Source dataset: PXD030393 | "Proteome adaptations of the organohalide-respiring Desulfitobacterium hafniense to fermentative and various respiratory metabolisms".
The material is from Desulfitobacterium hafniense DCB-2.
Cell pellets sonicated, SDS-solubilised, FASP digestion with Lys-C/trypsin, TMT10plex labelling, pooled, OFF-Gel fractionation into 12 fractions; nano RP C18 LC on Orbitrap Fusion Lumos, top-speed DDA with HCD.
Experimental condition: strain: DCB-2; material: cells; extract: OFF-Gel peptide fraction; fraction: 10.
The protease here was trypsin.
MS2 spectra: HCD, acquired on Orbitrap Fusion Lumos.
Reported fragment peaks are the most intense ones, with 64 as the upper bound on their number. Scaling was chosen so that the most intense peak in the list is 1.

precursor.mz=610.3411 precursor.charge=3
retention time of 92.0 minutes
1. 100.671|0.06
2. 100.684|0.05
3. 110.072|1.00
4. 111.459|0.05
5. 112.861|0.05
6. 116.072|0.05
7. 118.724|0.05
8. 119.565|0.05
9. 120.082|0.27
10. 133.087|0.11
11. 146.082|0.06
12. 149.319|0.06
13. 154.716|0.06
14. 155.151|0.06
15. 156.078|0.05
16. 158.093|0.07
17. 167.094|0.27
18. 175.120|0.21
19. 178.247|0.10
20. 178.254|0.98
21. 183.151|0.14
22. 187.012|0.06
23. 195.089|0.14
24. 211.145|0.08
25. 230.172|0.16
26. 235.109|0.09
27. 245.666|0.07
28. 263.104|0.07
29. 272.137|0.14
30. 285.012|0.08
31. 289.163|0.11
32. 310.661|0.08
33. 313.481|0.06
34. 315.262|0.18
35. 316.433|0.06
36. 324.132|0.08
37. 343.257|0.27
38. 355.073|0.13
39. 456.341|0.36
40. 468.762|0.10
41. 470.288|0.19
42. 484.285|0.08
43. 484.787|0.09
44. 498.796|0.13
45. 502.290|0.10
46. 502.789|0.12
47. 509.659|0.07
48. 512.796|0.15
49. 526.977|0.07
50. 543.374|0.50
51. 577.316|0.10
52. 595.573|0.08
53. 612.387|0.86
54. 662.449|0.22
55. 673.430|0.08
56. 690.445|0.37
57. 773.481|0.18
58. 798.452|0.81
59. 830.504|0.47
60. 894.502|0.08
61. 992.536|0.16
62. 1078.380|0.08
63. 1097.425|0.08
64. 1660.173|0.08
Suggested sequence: [TMT6plex]-LLSFM[Oxidation]GHGEPLLNR
ID confidence: 99%
Other candidates: none
Mods: a TMT 6/10/11-plex tag on the N-terminus and oxidation on M5; Precursor error: +8.0 ppm; Matched intensity: 64%; Backbone bonds with an ion: 10 of 13; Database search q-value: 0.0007; Order taken from the database: G8-E9, P10-L12
Marked peaks: 110.07: imm H, 120.08: imm F, 158.09: y1-NH3+, 167.09: int. GH-CO, 175.12: y1+, 183.15: int. PL-CO, 195.09: int. GH, 211.15: int. PL, 230.17: cleaved tag, 235.11: int. SF, 272.14: y2-NH3+, 289.16: y2+, 315.26: a1+, 324.13: int. HGE, 343.26: b1+, 456.34: b2+, 543.37: b3+, 612.39: y5+, 662.45: a4+, 690.45: b4+, 773.48: b5-CH4SO+, 798.45: y7+, 830.50: b6-CH4SO+, 894.50: b6+, 992.54: y9+